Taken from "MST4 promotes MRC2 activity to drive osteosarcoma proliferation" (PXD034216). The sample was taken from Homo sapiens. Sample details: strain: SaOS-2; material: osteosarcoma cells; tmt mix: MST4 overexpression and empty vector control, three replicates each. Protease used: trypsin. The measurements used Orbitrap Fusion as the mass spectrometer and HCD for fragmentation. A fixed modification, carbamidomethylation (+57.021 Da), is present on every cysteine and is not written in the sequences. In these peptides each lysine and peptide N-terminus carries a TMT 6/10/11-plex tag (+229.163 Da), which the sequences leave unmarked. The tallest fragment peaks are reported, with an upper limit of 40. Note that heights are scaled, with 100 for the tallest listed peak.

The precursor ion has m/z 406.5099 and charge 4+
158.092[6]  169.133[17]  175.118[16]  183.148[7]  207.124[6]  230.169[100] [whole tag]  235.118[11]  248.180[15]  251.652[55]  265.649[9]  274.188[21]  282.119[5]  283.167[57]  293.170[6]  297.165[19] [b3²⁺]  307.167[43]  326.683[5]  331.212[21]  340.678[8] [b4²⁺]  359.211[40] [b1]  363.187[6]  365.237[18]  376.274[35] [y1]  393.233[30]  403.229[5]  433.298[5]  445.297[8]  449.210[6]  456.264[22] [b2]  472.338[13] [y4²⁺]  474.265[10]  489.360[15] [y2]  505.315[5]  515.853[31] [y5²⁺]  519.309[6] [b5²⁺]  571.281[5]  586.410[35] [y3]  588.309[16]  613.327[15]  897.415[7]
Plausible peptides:
1) EPHSKPIK | 99%
Modifications: only the fixed ones; Share of listed intensity explained: 43%; Bonds covered: 7 of 7; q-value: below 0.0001; Protein match: Ubiquitin carboxyl-terminal hydrolase 19 (USP19, O94966); Taxon: Homo sapiens; Measured neutral mass: 1622.010 Da